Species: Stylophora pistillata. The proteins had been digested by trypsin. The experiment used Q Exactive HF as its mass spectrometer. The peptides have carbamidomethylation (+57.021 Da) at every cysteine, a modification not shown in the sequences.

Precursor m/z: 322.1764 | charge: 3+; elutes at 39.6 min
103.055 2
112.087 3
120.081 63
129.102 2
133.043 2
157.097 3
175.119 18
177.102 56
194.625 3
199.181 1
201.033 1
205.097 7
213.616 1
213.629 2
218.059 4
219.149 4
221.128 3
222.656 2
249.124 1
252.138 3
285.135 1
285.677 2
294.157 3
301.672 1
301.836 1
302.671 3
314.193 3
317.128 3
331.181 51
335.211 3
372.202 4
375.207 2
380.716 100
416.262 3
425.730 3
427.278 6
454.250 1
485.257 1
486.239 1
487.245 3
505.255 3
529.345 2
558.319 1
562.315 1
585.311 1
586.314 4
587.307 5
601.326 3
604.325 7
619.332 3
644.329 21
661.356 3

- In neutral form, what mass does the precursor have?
  963.507 Da, calculated as (m/z − 1.00728) × 3.

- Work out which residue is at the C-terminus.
  Arginine (R).

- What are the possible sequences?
  GFVGCIRR
Reliability: 99%

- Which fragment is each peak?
  112.087 immonium R-17, 120.081 immonium F, 129.102 VG-28 internal, 133.043 immonium C(cam), 157.097 VG internal, 175.119 y1, 177.102 a2, 205.097 b2, 218.059 GC internal, 222.656 y3^2+, 294.157 y4-17^2+, 302.671 y4^2+, 314.193 y2-17, 317.128 VGC internal, 331.181 y5^2+, 372.202 y6-17^2+, 380.716 y6^2+, 427.278 y3-17, 454.250 y7^2+, 487.245 GCIR internal, 587.307 y4-17, 644.329 y5-17, 661.356 y5

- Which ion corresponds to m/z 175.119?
  At m/z 175.119 the ion is y1, which denotes the last residue (R), charge 1+.

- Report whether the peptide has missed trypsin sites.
  Uncut after R7; total 1.